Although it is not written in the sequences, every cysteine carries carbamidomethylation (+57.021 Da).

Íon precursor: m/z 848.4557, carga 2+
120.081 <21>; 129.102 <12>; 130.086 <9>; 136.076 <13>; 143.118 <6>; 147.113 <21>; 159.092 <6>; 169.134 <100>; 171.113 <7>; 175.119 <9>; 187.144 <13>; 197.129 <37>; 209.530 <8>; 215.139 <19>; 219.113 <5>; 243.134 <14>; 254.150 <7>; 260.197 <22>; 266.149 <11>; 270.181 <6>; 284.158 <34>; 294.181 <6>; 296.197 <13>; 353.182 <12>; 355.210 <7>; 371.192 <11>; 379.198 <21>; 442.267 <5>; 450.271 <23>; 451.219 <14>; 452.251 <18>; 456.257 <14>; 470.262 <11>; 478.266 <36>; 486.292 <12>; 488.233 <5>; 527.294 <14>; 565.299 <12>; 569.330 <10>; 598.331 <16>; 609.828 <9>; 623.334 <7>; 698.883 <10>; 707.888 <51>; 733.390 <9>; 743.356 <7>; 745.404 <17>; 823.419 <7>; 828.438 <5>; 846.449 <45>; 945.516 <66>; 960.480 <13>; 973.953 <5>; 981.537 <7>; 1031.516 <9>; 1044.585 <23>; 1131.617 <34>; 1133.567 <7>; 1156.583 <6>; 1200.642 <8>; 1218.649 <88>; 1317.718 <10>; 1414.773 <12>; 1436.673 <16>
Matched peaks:
mz,ion
120.081,imm. F
129.102,y(1)-H2O
130.086,y(1)-NH3
143.118,AV-CO internal
147.113,y(1)
169.134,VP-CO internal
171.113,AV internal
197.129,VP internal
219.113,FA internal
254.150,a(3)
266.149,PVS-H2O internal
284.158,PVS internal
296.197,VPV internal
355.210,y(3)
371.192,PVSS internal
379.198,b(4)
450.271,a(5)
456.257,y(4)
470.262,PVSSV internal
478.266,b(5)
527.294,y(5)
565.299,b(6)
569.330,PVSSVV internal
598.331,y(6)
609.828,y(12)²⁺
698.883,y(14)-H2O²⁺
707.888,y(14)²⁺
733.390,b(8)-H2O
745.404,y(7)
828.438,y(8)-H2O
846.449,y(8)
945.516,y(9)
1044.585,y(10)
1131.617,y(11)
1200.642,y(12)-H2O
1218.649,y(12)
1317.718,y(13)
1414.773,y(14)
Proposed peptide: [Gln->pyro-Glu]-QAVPVSSVVTFAATAHK (secure)
Formula: C77H122N20O23; Share of listed intensity explained: 76%; Backbone bonds with an ion: 13 of 16; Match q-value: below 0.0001; Source protein: Lipoprotein transmembrane (H16_A1108, Q0KCM2); Protein positions: 134-150; Organism: Cupriavidus necator; Neutral mass: 1694.897 Da

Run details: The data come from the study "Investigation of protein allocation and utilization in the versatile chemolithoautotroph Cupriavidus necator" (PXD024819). The sample analysed here came from Cupriavidus necator H16. Sample conditions: strain: H16 (DSM 428); genome: GCA_000009285.2; material: whole cells; setting: chemostat steady state; medium: minimal medium, ammonium limitation (fructose carbon source); dilution rate: 0.20 per hour. Proteins were subjected to digestion with trypsin. Which instrument and fragmentation? Q Exactive HF and HCD.